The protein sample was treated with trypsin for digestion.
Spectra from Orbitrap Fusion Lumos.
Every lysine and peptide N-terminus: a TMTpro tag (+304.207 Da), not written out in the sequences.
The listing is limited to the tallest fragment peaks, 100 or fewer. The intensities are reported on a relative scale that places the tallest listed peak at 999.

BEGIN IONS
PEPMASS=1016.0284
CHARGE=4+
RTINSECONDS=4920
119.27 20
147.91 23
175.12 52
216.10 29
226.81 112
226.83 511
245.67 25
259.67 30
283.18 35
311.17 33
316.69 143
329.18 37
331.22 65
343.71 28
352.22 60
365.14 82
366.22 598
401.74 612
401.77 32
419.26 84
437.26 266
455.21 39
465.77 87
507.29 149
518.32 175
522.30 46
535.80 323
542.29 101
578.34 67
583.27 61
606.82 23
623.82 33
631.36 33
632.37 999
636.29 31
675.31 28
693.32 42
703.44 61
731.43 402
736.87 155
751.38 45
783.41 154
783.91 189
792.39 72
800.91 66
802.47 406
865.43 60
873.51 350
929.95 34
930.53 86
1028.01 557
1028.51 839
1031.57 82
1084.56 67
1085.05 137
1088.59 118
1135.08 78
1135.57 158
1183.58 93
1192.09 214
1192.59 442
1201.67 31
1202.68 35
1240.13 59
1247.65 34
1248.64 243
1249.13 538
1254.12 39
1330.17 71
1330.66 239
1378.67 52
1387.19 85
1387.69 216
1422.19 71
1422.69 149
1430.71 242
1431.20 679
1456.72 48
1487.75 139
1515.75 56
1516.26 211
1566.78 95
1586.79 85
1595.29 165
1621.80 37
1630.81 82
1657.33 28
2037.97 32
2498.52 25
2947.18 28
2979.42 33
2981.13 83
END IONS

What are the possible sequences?
GGVNVAAGTGISNYINTIPVEEQPEYPGNLELERR
Certainty: confident, 99%
Runners-up: -

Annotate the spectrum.
175.12: y1+; 331.22: y2+; 542.29: y9++; 736.87: y12++; 800.91: y13++; 865.43: y14++; 929.95: y15++; 1028.01: y17++; 1135.08: y19++; 1192.09: y20++; 1248.64: y21++; 1330.17: y22++; 1387.19: y23++; 1430.71: y24++; 1515.75: y26++; 419.26: b2+; 518.32: b3+; 632.37: b4+; 731.43: b5+; 802.47: b6+; 873.51: b7+; 930.53: b8+; 1031.57: b9+; 1088.59: b10+; 1201.67: b11+; 792.39: y13-NH3++; 2037.97: y17-NH3+; 1183.58: y20-NH3++; 1240.13: y21-NH3++; 1378.67: y23-NH3++; 1422.19: y24-NH3++; 1621.80: y29-NH3++; 703.44: a5+; 216.10: internal GTG; 311.17: internal INT-H2O; 329.18: internal INT; 365.14: internal SNY; 455.21: internal PVEE; 583.27: internal PVEEQ; 1028.51: y17++ M+1; 1135.57: y19++ M+1; 1192.59: y20++ M+1; 1202.68: b11+ M+1; 1249.13: y21++ M+1; 1387.69: y23++ M+1; 1422.69: y24-NH3++ M+1

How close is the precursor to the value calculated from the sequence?
Computed m/z 1016.0279, giving +0.5 ppm error.

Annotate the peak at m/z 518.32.
For m/z 518.32, the assignment is b3+: the first 3 residues (GGV), charge 1+.

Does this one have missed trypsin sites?
The missed-cleavage count is 1, with no cut after R34.

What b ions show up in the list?
b2, b3, b4, b5, b6, b7, b8, b9, b10 and b11.